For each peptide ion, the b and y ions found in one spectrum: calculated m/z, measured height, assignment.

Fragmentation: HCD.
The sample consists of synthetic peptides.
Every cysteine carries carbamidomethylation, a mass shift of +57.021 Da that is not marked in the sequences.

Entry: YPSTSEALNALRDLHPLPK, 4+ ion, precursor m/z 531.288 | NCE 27
(147.113 42) [y1]
(244.166 61) [y2]
(261.123 43) [b2]
(352.726 60) [y6^2+]
(454.302 69) [y4]
(556.950 25) [b15^3+]
(558.649 30) [y15^3+]
(621.343 61) [y17^3+]
(637.372 72) [y11^2+]
(653.693 100) [y18^3+]
(693.914 31) [y12^2+]
(709.849 64) [b13^2+]
(729.433 36) [y13^2+]
(736.315 30) [b7]
(793.954 40) [y14^2+]
(837.470 58) [y15^2+]
(931.510 23) [y17^2+]

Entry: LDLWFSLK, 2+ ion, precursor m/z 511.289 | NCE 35
(147.113 58) [y1]
(229.118 94) [b2]
(260.197 26) [y2]
(347.229 55) [y3]
(494.297 100) [y4]
(680.377 86) [y5]
(793.461 96) [y6]
(908.488 89) [y7]

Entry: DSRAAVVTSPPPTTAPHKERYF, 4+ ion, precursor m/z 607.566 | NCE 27
(166.086 1) [y1]
(203.066 1) [b2]
(300.659 2) [b6^2+]
(350.193 6) [b7^2+]
(400.717 6) [b8^2+]
(444.233 1) [b9^2+]
(449.567 3) [y11^3+]
(481.917 18) [y12^3+]
(488.754 2) [y7^2+]
(492.759 1) [b10^2+]
(501.242 5) [b5]
(514.268 100) [y13^3+]
(541.285 1) [b11^2+]
(543.279 5) [y14^3+]
(600.310 33) [b6]
(614.293 1) [y4]
(625.320 2) [y10^2+]
(673.846 29) [y11^2+]
(699.378 24) [b7]
(700.371 8) [b20^3+]
(722.373 86) [y12^2+]
(742.388 2) [y5]
(742.399 2) [y20^3+]
(770.899 87) [y13^2+]
(771.410 64) [y21^3+]
(800.426 10) [b8]
(814.415 18) [y14^2+]
(843.434 2) [b17^2+]
(864.939 11) [y15^2+]
(887.458 21) [b9]
(914.473 1) [y16^2+]
(976.500 3) [y7]
(1346.685 2) [y11]
(1443.738 1) [y12]

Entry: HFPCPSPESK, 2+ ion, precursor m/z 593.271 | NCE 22
(147.113 1) [y1]
(234.145 7) [y2]
(285.135 90) [b2]
(451.208 3) [y8^2+]
(460.240 3) [y4]
(520.219 1) [b9^2+]
(524.742 13) [y9^2+]
(542.218 2) [b4]
(644.325 5) [y6]
(726.303 2) [b6]
(804.356 1) [y7]
(901.408 100) [y8]
(952.398 6) [b8]
(1039.430 1) [b9]
(1048.477 6) [y9]

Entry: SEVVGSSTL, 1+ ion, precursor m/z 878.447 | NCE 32
(132.102 1) [y1]
(217.082 67) [b2]
(233.150 12) [y2]
(316.150 100) [b3]
(320.182 4) [y3]
(407.214 2) [y4]
(415.219 13) [b4]
(464.235 6) [y5]
(472.240 8) [b5]
(559.272 8) [b6]
(563.304 14) [y6]
(646.304 1) [b7]
(662.372 2) [y7]

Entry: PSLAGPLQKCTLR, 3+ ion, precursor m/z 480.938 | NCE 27
(175.119 5) [y1]
(185.092 17) [b2]
(275.144 1) [y4^2+]
(288.203 1) [y2]
(298.176 5) [b3]
(339.192 5) [y5^2+]
(369.213 4) [b4]
(389.251 4) [y3]
(403.221 2) [y6^2+]
(426.235 8) [b5]
(459.763 1) [y7^2+]
(508.289 14) [y8^2+]
(523.287 3) [b6]
(526.781 1) [b10^2+]
(536.800 38) [y9^2+]
(549.281 17) [y4]
(572.319 56) [y10^2+]
(577.305 1) [b11^2+]
(628.861 57) [y11^2+]
(633.847 1) [b12^2+]
(636.372 3) [b7]
(672.377 100) [y12^2+]
(677.376 25) [y5]
(764.430 1) [b8]
(805.435 9) [y6]
(918.519 2) [y7]
(1015.572 2) [y8]
(1072.593 3) [y9]
(1143.630 2) [y10]

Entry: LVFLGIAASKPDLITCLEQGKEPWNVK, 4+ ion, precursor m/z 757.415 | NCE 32
(147.113 27) [y1]
(213.160 100) [b2]
(246.181 9) [y2]
(360.224 57) [y3]
(360.228 57) [b3]
(530.334 8) [b5]
(543.291 11) [y9^2+]
(643.356 34) [y5]
(664.354 8) [y11^2+]
(676.347 8) [y17^3+]
(744.369 8) [y12^2+]
(771.735 15) [y20^3+]
(772.399 24) [y6]
(794.893 18) [y13^2+]
(795.414 41) [y21^3+]
(851.435 11) [y14^2+]
(852.116 47) [y23^3+]
(889.811 23) [y24^3+]
(889.812 23) [b24^3+]
(907.977 9) [y15^2+]
(938.833 27) [y25^3+]
(957.515 23) [y8]
(1014.017 41) [y17^2+]
(1085.574 14) [y9]
(1121.580 17) [y19^2+]
(1192.618 20) [y21^2+]

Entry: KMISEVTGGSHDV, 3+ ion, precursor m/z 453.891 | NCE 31
(118.086 2) [y1]
(233.113 2) [y2]
(257.616 3) [y5^2+]
(260.143 2) [b2]
(286.127 3) [y6^2+]
(336.651 15) [y7^2+]
(370.172 33) [y3]
(373.227 15) [b3]
(395.212 3) [b7^2+]
(457.204 13) [y4]
(460.259 8) [b4]
(514.226 27) [y5]
(571.247 100) [y6]
(589.301 90) [b5]
(672.295 62) [y7]
(688.370 35) [b6]
(771.363 2) [y8]

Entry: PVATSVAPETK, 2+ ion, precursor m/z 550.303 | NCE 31
(147.113 4) [y1]
(197.128 50) [b2]
(248.160 17) [y2]
(268.166 24) [b3]
(369.213 8) [b4]
(456.245 7) [b5]
(474.256 50) [y4]
(545.293 23) [y5]
(555.314 3) [b6]
(626.351 3) [b7]
(644.361 10) [y6]
(731.393 22) [y7]
(832.441 35) [y8]
(852.446 1) [b9]
(903.478 100) [y9]
(1002.547 21) [y10]